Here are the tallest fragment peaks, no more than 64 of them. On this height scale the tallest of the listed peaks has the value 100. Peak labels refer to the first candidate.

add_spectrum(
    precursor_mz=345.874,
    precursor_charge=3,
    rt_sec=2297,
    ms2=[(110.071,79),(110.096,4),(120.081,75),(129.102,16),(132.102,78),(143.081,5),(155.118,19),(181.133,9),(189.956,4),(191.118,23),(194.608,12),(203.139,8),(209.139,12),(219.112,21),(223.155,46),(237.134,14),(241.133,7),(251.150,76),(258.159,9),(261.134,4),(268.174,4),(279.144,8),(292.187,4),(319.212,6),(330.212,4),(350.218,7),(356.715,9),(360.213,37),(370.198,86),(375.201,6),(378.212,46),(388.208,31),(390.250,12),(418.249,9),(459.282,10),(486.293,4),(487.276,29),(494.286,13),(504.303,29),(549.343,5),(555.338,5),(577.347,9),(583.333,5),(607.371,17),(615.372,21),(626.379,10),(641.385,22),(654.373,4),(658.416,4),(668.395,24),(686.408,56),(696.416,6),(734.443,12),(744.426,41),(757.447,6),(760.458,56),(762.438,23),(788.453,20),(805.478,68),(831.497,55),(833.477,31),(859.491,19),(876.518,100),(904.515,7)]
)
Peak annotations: 110.07 is imm H; 120.08 is imm F; 132.10 is y1; 143.08 is internal-AA; 191.12 is internal-FA-28; 194.61 is b3^2; 203.14 is y2; 209.14 is internal-HV-28; 219.11 is internal-FA; 223.16 is a2; 237.13 is internal-HV; 251.15 is b2; 350.22 is internal-LHV; 360.21 is a3; 370.20 is b3-18; 388.21 is b3; 459.28 is a4; 487.28 is b4; 549.34 is y5; 615.37 is b5; 734.44 is a6; 744.43 is b6-18; 762.44 is b6; 805.48 is a7; 833.48 is b7; 876.52 is a8; 904.52 is b8
Sequence: HLHVKFAAL [very high, 99%]
Modifications: none | Formula: C50H78N14O10 | Monoisotopic mass: 1034.6025 Da | Intensity explained: 64% | Cleavages seen: 7 of 8 | Source protein: Lariat debranching enzyme (DBR1, Q9UK59) | Protein's organism: Homo sapiens | Observed mass: 1034.600 Da | Residues whose order the peaks leave open: H1-L2

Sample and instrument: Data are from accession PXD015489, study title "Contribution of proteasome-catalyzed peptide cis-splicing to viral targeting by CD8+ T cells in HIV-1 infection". The sample was taken from Homo sapiens. Recorded for this sample: strain: C8166; material: T cell line cells; treatment: uninfected; extract: HLA class I-bound peptides (W6/32 immunoprecipitation). No protease step here; the peptides were measured undigested. The spectra were recorded on Orbitrap Fusion Lumos.